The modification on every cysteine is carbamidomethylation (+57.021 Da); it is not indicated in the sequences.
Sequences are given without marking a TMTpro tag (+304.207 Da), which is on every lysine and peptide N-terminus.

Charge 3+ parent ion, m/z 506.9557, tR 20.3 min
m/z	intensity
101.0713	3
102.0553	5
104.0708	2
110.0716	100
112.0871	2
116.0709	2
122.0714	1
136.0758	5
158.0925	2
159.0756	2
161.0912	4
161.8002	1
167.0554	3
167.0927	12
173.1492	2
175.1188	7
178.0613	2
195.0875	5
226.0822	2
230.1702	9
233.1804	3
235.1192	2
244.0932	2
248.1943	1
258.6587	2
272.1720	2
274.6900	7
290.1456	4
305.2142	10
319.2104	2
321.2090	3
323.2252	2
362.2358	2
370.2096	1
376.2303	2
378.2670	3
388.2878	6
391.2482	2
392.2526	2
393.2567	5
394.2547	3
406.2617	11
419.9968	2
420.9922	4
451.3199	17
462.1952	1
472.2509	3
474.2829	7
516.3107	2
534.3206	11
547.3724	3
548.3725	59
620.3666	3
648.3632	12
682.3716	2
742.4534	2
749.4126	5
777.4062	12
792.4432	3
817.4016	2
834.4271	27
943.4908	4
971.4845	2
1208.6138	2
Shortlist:
1. TQNEGHPK, near certain
Formula: C53[13C]14H109N15[15N]4O20; Theoretical neutral mass: 1517.8447 Da; Matched intensity: 74%; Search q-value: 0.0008; Organism: Homo sapiens; Precursor neutral mass: 1517.845 Da; Order not fixed by the main ion series: none
Annotated peaks:
imm. Q 101.0713
imm. E 102.0553
imm. H 110.0716
int GH-CO 167.0927
int GH 195.0875
int NE-H2O 226.0822
int HP 235.1192
int NE 244.0932
y2++ 274.6900
tag ion 305.2142
a1 378.2670
b1 406.2617
y1 451.3199
b2-H2O 516.3107
b2 534.3206
y2 548.3725
a3 620.3666
b3 648.3632
y4 742.4534
a4 749.4126
b4 777.4062
b5-NH3 817.4016
b5 834.4271
a6 943.4908
b6 971.4845

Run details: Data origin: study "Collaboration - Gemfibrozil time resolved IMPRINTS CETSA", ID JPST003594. This sample is of Homo sapiens origin. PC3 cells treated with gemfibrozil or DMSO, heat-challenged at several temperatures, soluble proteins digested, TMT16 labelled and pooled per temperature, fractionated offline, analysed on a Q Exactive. Experimental condition: strain: PC3; fraction: 7. Digestion enzyme: trypsin. The instrument in this experiment was Q Exactive; ions were fragmented by HCD.